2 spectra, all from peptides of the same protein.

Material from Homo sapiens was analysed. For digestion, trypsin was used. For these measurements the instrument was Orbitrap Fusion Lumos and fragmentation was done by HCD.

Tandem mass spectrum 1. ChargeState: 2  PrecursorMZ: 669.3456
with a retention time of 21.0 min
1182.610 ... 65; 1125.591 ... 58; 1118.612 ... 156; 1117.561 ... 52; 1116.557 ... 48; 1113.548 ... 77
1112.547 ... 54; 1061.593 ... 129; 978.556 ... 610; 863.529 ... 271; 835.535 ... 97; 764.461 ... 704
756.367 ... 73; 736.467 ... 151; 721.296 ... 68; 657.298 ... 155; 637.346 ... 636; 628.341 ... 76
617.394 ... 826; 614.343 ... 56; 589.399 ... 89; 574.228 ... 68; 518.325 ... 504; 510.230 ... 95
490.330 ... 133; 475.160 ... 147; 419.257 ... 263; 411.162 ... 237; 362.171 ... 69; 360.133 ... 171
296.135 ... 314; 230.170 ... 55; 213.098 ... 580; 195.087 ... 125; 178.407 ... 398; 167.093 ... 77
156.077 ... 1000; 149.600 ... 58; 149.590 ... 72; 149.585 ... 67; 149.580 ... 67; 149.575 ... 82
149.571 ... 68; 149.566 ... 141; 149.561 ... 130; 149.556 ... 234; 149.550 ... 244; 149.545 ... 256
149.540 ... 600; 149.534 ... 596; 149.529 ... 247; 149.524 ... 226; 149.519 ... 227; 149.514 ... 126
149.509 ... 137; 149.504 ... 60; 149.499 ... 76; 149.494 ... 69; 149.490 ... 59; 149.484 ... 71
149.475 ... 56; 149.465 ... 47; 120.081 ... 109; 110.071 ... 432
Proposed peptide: [+304.2071]-NVVFVDM[+15.9949]GH, probability 99%
Assignments: imm H = 110.071; imm F = 120.081; y1 = 156.077; y2-H2O = 195.087; y2 = 213.098; y3-CH4SO = 296.135; y3 = 360.133; internal-FVD = 362.171; y4-CH4SO = 411.162; b1 = 419.257; y4 = 475.160; a2 = 490.330; y5-CH4SO = 510.230; b2 = 518.325; y5 = 574.228; a3 = 589.399; b3 = 617.394; precursor-CH4SO 2+ = 637.346; y6-CH4SO = 657.298; y6 = 721.296; a4 = 736.467; y7-CH4SO = 756.367; b4 = 764.461; a5 = 835.535; b5 = 863.529; b6 = 978.556; b7-CH4SO = 1061.593; b8-CH4SO = 1118.612; b7 = 1125.591; b8 = 1182.610

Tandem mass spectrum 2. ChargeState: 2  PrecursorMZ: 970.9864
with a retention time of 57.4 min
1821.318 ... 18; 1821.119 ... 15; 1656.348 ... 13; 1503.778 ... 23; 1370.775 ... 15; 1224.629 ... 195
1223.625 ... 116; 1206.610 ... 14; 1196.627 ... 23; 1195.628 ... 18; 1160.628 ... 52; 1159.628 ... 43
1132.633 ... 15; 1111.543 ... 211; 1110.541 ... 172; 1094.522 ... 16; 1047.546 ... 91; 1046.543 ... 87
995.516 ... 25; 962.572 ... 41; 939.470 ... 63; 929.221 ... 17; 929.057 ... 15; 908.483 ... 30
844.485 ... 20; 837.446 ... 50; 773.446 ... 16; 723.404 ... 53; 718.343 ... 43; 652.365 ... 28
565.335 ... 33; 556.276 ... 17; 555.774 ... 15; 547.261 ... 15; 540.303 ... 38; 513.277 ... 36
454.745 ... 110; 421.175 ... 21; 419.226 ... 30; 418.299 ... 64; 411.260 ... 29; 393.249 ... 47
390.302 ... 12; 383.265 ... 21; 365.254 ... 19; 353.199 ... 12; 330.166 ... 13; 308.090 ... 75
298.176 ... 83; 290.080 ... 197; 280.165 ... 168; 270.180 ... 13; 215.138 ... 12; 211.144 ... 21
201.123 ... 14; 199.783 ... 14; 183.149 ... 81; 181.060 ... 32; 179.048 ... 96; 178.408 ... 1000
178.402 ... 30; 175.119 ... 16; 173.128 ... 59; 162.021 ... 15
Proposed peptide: [+304.2071]-LM[+15.9949]SANASDLPLSIEC[+57.0215], probability 99%
Assignments: y1 = 179.048; internal-PLS-H2O = 280.165; y2-H2O = 290.080; internal-PLS = 298.176; y2 = 308.090; internal-SIE = 330.166; a1 = 390.302; internal-LPLS = 411.260; b1 = 418.299; y3 = 421.175; internal-PLSIE = 540.303; b2 = 565.335; b3 = 652.365; y6 = 718.343; b4 = 723.404; b5-CH4SO = 773.446; b5 = 837.446; b6-CH4SO = 844.485; b6 = 908.483; b7 = 995.516; b8-CH4SO = 1046.543; b8-CH4SO isotope = 1047.546; b8 = 1110.541; b8 isotope = 1111.543; b9-CH4SO = 1159.628; b9-CH4SO isotope = 1160.628; a9 = 1195.628; a9 isotope = 1196.627; b9-NH3 = 1206.610; b9 = 1223.625; b12-NH3 = 1503.778

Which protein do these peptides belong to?
Heat shock 70 kDa protein 4 (HSPA4, P34932).

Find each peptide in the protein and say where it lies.
NVVFVDMGH (197-205), LMSANASDLPLSIEC (276-290).

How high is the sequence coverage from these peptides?
In residues: 24 of 840, or 3%.